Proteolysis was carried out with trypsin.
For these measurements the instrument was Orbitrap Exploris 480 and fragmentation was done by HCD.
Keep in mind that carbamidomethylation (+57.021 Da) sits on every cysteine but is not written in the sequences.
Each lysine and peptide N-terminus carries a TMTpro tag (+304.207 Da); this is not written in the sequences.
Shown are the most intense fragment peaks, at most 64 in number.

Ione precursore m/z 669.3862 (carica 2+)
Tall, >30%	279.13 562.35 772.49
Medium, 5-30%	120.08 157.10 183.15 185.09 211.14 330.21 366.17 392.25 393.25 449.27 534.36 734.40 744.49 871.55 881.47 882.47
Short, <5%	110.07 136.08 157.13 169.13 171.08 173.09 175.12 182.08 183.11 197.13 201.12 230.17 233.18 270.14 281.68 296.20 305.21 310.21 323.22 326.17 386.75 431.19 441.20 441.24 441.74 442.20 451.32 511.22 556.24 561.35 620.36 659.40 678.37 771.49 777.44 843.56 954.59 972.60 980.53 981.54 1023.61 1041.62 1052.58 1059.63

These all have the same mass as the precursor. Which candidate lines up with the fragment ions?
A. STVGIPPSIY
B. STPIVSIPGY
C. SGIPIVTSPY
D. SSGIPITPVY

Choice C (SGIPIVTSPY). For the b and y ions, the match counts are 2 for A, 2 for B, 11 for C and 2 for D.

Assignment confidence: 99%
Annotation: immonium Y (136.08), int. SP-CO (157.10), y1 (182.08), int. VT-H2O (183.11), int. IP-CO (183.15), int. SP (185.09), int. VT (201.12), int. IP (211.14), y2 (279.13), cleaved tag (305.21), int. PIV (310.21), y3 (366.17), b1 (392.25), b2 (449.27), a3 (534.36), b3 (562.35), b4 (659.40), a5 (744.49), b5 (772.49), a6 (843.56), b6 (871.55), b7-H2O (954.59), b7 (972.60), b8-H2O (1041.62), b8 (1059.63)